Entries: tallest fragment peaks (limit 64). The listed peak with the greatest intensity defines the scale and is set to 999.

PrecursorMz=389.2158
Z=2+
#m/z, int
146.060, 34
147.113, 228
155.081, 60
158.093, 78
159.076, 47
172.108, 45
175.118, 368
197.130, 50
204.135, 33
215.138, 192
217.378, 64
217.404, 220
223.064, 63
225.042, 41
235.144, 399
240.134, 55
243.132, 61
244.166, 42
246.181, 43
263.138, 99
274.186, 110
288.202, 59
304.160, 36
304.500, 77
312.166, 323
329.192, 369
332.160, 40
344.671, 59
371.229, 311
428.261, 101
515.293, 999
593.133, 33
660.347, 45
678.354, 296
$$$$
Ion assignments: 175.118 = y(1) | 329.192 = y(3) | 428.261 = y(4) | 515.293 = y(5) | 678.354 = y(6) | 263.138 = b(2) | 158.093 = y(1)-NH3 | 312.166 = y(3)-NH3 | 660.347 = y(6)-H2O | 332.160 = b(3)-H2O | 235.144 = a(2) | 155.081 = int(PG) | 197.130 = int(VP)
Best candidate: VYSVPGR
Est. probability: 0.99
Modified residues: none; Calculated monoisotopic mass: 776.4181 Da; Matched intensity: 64%; Bonds covered: 5 of 6; Taxon: Homo sapiens; Measured neutral mass: 776.417 Da; Stretches of unproven order: P5-G6

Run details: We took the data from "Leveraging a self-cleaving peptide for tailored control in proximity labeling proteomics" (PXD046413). Sample origin: Homo sapiens. Experimental condition: material: cells; extract: streptavidin pull-down of biotinylated proteins. Protease for the digest: trypsin. MS used: Q Exactive HF. Fragment m/z values are singly charged equivalents where a charge could be assigned, and as recorded otherwise.